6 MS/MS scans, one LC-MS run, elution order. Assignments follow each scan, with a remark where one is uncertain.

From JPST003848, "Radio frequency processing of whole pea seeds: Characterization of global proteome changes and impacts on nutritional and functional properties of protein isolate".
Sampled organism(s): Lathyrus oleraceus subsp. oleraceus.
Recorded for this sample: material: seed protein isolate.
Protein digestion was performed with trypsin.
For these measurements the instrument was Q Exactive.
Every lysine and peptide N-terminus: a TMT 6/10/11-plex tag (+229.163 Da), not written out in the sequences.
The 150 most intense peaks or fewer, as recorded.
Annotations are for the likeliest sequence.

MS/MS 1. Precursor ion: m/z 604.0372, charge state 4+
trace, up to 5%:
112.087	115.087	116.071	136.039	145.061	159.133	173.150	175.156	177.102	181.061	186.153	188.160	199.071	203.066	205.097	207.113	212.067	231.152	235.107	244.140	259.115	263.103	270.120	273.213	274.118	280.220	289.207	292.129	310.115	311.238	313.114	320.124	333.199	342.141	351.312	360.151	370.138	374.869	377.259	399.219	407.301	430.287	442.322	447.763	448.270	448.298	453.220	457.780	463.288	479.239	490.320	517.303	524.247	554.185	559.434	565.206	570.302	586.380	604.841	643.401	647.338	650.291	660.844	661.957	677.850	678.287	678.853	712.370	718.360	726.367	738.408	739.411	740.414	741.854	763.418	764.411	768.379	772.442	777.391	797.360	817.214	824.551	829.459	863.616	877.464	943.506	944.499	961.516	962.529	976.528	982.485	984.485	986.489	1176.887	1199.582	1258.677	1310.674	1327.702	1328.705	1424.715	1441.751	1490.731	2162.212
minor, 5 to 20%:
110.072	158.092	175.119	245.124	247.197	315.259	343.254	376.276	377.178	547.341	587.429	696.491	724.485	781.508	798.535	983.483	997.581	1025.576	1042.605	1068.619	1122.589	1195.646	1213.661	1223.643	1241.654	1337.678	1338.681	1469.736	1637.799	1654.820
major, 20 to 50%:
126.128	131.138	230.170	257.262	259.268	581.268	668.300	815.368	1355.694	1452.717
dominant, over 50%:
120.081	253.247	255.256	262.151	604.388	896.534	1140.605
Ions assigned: no ion series assigned
Best match: no peptide assigned

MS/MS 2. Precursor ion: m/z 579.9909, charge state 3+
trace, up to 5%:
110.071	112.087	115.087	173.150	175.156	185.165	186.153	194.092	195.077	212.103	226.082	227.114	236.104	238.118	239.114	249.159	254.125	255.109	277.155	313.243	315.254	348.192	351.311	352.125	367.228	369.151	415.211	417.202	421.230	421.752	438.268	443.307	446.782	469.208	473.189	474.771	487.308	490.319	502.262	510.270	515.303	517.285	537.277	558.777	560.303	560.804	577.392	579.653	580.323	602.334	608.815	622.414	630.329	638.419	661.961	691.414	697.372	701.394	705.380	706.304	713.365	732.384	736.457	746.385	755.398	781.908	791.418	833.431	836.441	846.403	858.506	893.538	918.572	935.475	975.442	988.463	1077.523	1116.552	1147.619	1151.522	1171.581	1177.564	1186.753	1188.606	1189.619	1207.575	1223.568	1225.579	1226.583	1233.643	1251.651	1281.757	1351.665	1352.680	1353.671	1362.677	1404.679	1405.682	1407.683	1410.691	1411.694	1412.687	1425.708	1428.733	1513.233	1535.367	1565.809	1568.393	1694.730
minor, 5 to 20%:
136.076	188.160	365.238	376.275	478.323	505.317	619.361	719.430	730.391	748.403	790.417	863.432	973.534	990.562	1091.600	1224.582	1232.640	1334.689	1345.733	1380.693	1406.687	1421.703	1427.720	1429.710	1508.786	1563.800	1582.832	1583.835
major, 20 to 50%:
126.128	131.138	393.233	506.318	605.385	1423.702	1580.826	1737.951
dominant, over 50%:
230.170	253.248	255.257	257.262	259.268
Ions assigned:
- y1 +K, 376.275
- y2 +E, 505.317
- y3 +N, 619.361
- y4 +E, 748.403
- y5 +D, 863.432
- y6++ +R, 510.270
- y8 +VN, 1232.640
- y9 +L, 1345.733
- b1 +Y, 393.233
- b2 +L, 506.318
- b3 +V, 605.385
- b4 +N, 719.430
- b5++ +R, 438.268
- b6 +D, 990.562
- b7++ +E, 560.303
- b9 +NE, 1362.677
- y2-H2O, 487.308
- y3-NH3, 602.334
- y4-H2O, 730.391
- y5-NH3, 846.403
- y7-NH3, 1116.552
- y7-NH3++, 558.777
- b5-NH3, 858.506
- b6-NH3, 973.534
- b8-NH3++, 608.815
- a1, 365.238
- a2, 478.323
- a3, 577.392
- a9, 1334.689
- p, 1737.951
- imm. R-NH3, 112.087
- imm. Y, 136.076
- tag ion, 230.170
- tag reporter, 126.128
- tag reporter, 131.138
- y8 M+1, 1233.643
Best match: YLVNRDENEK [near certain, 99%]
Modifications: only the fixed ones
Molecular formula: C70[13C]8H126N18[15N]2O24
Calculated mass: 1736.9463 Da
Protein: p54 protein (p54, O49927)
Position in protein: 189-198
Stretches of unproven order: none

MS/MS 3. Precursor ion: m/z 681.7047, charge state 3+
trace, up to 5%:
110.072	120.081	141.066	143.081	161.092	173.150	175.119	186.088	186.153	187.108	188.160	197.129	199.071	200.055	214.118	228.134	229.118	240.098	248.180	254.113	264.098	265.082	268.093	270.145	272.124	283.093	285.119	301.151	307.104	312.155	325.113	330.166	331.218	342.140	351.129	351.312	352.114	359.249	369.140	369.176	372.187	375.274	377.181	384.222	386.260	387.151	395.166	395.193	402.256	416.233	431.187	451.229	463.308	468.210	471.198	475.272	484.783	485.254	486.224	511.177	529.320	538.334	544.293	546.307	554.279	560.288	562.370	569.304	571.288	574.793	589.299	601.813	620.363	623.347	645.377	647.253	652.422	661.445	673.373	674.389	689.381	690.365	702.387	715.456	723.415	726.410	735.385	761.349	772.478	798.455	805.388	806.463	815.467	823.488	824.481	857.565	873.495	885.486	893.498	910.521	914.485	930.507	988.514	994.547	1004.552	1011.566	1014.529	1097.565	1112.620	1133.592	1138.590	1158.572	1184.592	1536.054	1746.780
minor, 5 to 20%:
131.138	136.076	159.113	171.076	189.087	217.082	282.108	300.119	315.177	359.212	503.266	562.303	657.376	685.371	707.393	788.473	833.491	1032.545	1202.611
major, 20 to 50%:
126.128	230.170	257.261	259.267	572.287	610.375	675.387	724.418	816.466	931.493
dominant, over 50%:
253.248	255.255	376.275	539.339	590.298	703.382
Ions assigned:
- y1 +K, 376.275
- y2 +Y, 539.339
- y3 +A, 610.375
- y4 +N, 724.418
- y5 +V, 823.488
- y6 +S, 910.521
- y7 +T, 1011.566
- y8 +T, 1112.620
- b1 +E, 359.212
- b2 +G, 416.233
- b3 +S, 503.266
- b4 +S, 590.298
- b5 +I, 703.382
- b6 +I, 816.466
- b7 +N[+0.9840], 931.493
- b8 +T, 1032.545
- b9 +T, 1133.592
- y1-NH3, 359.249
- y4-NH3, 707.393
- y5-NH3, 806.463
- y6-NH3, 893.498
- y7-NH3, 994.547
- b3-H2O, 485.254
- b4-H2O, 572.287
- b5-H2O, 685.371
- b6-H2O, 798.455
- b8-H2O, 1014.529
- b10-H2O, 1202.611
- a1, 331.218
- a3, 475.272
- a4, 562.303
- a5, 675.387
- a6, 788.473
- a8, 1004.552
- internal SV-CO, 159.113
- internal TS-CO, 161.092
- internal TS-H2O, 171.076
- internal NA, 186.088
- internal SV, 187.108
- internal TS, 189.087
- internal N[+0.9840]T-H2O, 199.071
- internal VN, 214.118
- internal N[+0.9840]T, 217.082
- internal IN[+0.9840], 229.118
- internal SVN, 301.151
- internal IN[+0.9840]T-H2O, 312.155
- internal IN[+0.9840]T, 330.166
- internal SVNA, 372.187
- imm. Y, 136.076
- tag ion, 230.170
- tag reporter, 126.128
- tag reporter, 131.138
Best match: EGSSIIN[+0.9840]TTSVNAYK [near certain, 98%]
Modifications: deamidation on N7
Molecular formula: C83[13C]8H149N19[15N]2O31
Calculated mass: 2042.0937 Da
Stretches of unproven order: none

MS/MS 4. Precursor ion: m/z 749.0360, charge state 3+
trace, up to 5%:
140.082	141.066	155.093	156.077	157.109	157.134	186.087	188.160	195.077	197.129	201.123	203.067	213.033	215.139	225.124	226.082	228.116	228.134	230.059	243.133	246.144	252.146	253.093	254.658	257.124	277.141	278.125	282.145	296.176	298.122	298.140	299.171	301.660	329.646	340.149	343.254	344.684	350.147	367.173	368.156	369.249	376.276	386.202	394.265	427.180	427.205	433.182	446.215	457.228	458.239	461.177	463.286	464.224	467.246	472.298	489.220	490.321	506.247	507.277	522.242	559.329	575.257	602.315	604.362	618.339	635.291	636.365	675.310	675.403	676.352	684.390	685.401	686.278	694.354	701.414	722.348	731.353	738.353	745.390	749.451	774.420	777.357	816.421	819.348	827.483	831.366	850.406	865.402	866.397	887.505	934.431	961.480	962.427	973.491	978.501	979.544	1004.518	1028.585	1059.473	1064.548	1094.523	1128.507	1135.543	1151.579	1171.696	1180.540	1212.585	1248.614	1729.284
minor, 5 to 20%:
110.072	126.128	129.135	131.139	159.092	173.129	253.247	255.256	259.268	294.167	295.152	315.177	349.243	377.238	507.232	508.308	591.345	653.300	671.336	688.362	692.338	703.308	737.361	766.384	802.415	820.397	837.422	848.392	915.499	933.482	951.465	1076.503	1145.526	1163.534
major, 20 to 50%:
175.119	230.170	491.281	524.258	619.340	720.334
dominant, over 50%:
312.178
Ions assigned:
- y1 +R, 175.119
- y2 +H, 312.178
- y3 +D, 427.205
- y12++, 720.334
- y14++ +IS, 820.397
- y16++ +VE, 934.431
- b6, 933.482
- b12++, 816.421
- y1-H2O, 157.109
- y2-H2O, 294.167
- y2-NH3, 295.152
- b6-H2O, 915.499
- imm. H, 110.072
- tag ion, 230.170
- tag reporter, 126.128
- tag reporter, 129.135
- tag reporter, 131.139
Best match: M[+15.9949]VEISQRDQAEVGEDHR with an M+1 precursor [near certain, 98%]
Modifications: oxidation on M1
Molecular formula: C88[13C]4H151N28[15N]O34S
Calculated mass: 2243.0803 Da
Stretches of unproven order: V2-E3, I4-S5, R7-V12, G13-E14

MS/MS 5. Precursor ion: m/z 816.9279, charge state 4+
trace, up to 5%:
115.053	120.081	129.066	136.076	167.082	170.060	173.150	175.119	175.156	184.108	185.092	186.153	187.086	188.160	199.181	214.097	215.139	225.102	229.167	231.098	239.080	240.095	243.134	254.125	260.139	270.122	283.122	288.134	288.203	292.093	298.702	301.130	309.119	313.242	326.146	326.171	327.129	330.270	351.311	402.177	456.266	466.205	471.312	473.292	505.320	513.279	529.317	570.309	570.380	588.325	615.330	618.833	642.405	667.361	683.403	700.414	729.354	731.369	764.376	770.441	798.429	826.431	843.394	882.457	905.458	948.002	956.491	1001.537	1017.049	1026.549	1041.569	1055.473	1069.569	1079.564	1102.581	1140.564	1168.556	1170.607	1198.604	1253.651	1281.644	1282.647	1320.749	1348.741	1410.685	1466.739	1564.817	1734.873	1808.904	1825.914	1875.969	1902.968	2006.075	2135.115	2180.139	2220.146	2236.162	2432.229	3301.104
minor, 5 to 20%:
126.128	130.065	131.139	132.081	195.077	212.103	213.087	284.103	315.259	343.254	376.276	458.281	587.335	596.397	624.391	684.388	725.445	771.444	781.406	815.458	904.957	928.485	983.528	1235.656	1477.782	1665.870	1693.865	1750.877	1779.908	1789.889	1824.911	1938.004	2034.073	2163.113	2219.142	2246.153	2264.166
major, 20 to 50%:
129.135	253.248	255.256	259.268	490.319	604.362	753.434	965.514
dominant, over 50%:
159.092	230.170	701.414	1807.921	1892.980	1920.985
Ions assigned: no ion series assigned
Best match: none found

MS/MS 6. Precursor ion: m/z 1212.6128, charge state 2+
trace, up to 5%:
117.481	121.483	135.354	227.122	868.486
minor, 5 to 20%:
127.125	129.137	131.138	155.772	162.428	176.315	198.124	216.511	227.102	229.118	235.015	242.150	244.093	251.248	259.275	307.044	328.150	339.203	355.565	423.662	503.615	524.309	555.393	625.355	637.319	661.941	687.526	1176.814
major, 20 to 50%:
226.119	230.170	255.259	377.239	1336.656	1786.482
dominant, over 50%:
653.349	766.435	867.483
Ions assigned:
- b1 +F, 377.239
- b2 +F, 524.309
- b3 +E, 653.349
- b4 +I, 766.435
- b5 +T, 867.483
- b9, 1336.656
- a3, 625.355
- internal PQ-CO, 198.124
- internal PQ, 226.119
- internal PE, 227.102
- internal DL, 229.118
- internal QL, 242.150
- internal EN, 244.093
- internal TPE, 328.150
- internal PQL, 339.203
- tag ion, 230.170
- tag reporter, 127.125
- tag reporter, 129.137
- tag reporter, 131.138
- internal PQ M+1, 227.122
- b5 M+1, 868.486
Best match: FFEITPEENPQLQDLDIF [very likely, 85%]
Modifications: only the fixed ones
Molecular formula: C110[13C]4H167N22[15N]O35
Calculated mass: 2423.2099 Da
Protein: Cupin type-1 domain-containing protein (KIW84_056125, A0A9D5AGJ1)
Position in protein: 270-287
Stretches of unproven order: P6-N9, P10-F18